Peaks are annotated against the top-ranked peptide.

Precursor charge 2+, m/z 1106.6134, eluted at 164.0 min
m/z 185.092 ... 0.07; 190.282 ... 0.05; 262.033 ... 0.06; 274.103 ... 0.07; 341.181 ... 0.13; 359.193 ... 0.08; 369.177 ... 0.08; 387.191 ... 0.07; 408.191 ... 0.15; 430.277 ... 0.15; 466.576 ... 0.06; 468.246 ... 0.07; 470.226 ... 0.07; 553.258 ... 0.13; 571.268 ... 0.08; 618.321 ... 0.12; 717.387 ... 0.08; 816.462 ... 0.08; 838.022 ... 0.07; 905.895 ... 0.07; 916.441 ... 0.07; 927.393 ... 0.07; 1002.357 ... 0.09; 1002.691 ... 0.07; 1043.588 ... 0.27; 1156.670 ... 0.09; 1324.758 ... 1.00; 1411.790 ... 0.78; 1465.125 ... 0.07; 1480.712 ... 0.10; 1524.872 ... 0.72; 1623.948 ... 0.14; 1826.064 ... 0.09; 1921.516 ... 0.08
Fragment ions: 618.32 [y6] | 717.39 [y7 +V] | 816.46 [y8 +V] | 1043.59 [y11 +GGI] | 1156.67 [y12 +I] | 1324.76 [y14 +PA] | 1411.79 [y15 +S] | 1524.87 [y16 +I] | 1623.95 [y17 +V] | 1826.06 [y19 +TT] | 274.10 [b3 +ESG] | 387.19 [b4 +I] | 369.18 [b4-18] | 470.23 [b5-18] | 571.27 [b6-18] | 359.19 [a4] | 185.09 [internal SP]
What it could be:
#1 ESGITTVISPAIGGIVVGTEVGR 99%
Chemical formula: C96H166N26O33
Precursor mass error: +0.5 ppm
Explained intensity: 72%
Bonds covered: 11 of 22
Order not fixed by the main ion series: E1-G3, P10-A11, G13-I15, G18-R23

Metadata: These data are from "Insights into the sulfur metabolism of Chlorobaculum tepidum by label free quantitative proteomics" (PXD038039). The material is from Chlorobaculum tepidum TLS. Recorded for this sample: material: whole cell lysate; time: 40 hours post incubation. The protease here was trypsin. Peptides were fragmented with HCD.